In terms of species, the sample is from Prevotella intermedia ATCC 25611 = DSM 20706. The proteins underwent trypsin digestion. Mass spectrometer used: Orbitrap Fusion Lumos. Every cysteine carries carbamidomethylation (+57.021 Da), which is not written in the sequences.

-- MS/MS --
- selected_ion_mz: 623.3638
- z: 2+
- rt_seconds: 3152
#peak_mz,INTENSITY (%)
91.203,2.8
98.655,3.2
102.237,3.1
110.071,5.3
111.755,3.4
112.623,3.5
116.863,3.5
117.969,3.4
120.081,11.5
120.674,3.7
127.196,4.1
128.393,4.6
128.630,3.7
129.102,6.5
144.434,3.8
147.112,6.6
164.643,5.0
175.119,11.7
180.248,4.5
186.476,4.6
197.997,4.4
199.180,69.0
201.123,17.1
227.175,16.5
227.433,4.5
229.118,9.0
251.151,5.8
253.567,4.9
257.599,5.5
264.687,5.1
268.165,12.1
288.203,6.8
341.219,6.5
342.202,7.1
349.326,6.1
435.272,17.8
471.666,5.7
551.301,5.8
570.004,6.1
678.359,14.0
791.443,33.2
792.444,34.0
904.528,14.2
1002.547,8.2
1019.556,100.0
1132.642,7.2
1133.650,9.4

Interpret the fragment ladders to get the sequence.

The neutral mass calculated from the precursor m/z 623.3638 and charge 2+ is 1244.713 Da.

For the y series, read from the C-terminus and start from water plus a proton (19.018):
y1 175.119: +156.101 = R
y2 288.203: +113.084 = L/I
y3 435.272: +147.069 = F
y5 678.359: +243.087 = tentatively D + Q, or E + N, or G + W, order unknown
y6 791.443: +113.084 = L/I
y7 904.528: +113.085 = L/I
y8 1019.556: +115.028 = a gap consistent with D
y9 1132.642: +113.086 = L/I
Last y ion to MH+: 113.08 = L/I

Here is the b series, read from the N-terminus and starting from a proton (1.007):
b2 227.175: +226.168 = a gap consistent with L/I + L/I
b3 342.202: +115.027 = a gap consistent with D

Partial sequence: LL[115.027]LL[243.087]FLR. L stands for leucine or isoleucine, which have the same mass.

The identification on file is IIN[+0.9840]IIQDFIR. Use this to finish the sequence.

Gap 115.027 -> N[+0.9840] (115.027)
Gap 243.087 -> QD (243.086)
Its calculated mass is 1244.713 Da, and the precursor gives 1244.713.

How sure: 0.99
Explained peaks: 175.119 y1 | 288.203 y2 | 435.272 y3 | 678.359 y5 | 791.443 y6 | 904.528 y7 | 1019.556 y8 | 1132.642 y9 | 227.175 b2 | 342.202 b3 | 199.180 a2 | 201.123 internal-IN[+0.9840]-CO | 229.118 internal-IN[+0.9840] | 120.081 immonium F | 792.444 y6 isotope | 1133.650 y9 isotope